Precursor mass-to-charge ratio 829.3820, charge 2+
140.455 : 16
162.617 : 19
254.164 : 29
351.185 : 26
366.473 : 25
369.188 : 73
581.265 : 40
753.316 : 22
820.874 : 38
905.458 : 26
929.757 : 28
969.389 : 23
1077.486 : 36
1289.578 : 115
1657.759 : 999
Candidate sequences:
1. PRDPDGDEWQSVTR (90%)
Chemical formula: C69H104N22O26
Mass error: +0.1 ppm
Intensity explained: 91%
From protein: Eukaryotic translation initiation factor 3 subunit A (LOC113502878, A0A7E5WI27)
Location: 1166-1179
Organism: Trichoplusia ni
Order taken from the database: P1-R2, P4-D5, G6-D7, E8-R14
Ion assignments:
254.164	b2
369.188	b3
581.265	b5
753.316	b7
820.874	precursor-NH3^2
905.458	y7
1077.486	y9
1289.578	y11
1657.759	precursor

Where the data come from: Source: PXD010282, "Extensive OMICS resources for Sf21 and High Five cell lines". The study covers Spodoptera frugiperda and Trichoplusia ni. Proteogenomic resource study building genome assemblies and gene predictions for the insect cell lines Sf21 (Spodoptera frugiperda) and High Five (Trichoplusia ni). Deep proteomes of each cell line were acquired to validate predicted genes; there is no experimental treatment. Conditions of this sample: strain: High Five; material: cells; extract: tryptic peptides, high pH reversed-phase prefractionated; method: MaxQuant Andromeda peak list, HCD FTMS. Peptides were generated by digestion with trypsin. Processing: isotope clusters collapsed and converted to charge 1; other peaks left as measured.